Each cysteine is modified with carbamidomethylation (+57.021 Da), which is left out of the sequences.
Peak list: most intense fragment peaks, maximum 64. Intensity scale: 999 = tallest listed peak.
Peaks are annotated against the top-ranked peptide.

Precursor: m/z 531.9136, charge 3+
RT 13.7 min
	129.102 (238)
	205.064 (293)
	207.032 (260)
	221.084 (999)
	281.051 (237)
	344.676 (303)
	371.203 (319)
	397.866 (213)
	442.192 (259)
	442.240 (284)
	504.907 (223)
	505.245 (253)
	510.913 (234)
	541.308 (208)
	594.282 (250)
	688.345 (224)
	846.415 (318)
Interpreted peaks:
y3 +HSK: 371.203
y4 +A: 442.240
y5 +V: 541.308
y6 +M(+15.99): 688.345
y6++: 344.676
y8 +SA: 846.415
b2 +M(+15.99)G: 205.064
y1-H2O: 129.102
b5-CH4SO: 442.192
Likeliest peptide: M(+15.99)GTAEIESAM(+15.99)VAHSK 0.90
Modifications: oxidation on M1 and oxidation on M10; Chemical formula: C64H108N18O25S2; Explained intensity: 48%; Residues whose order the peaks leave open: M1-G2, T3-E7, S8-A9, H13-K15

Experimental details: Sample details: material: biological traces on historical clothing; extract: SDS-PAGE single band, trypsin digest. Proteins were digested with trypsin. Note that the instrument was Orbitrap Astral.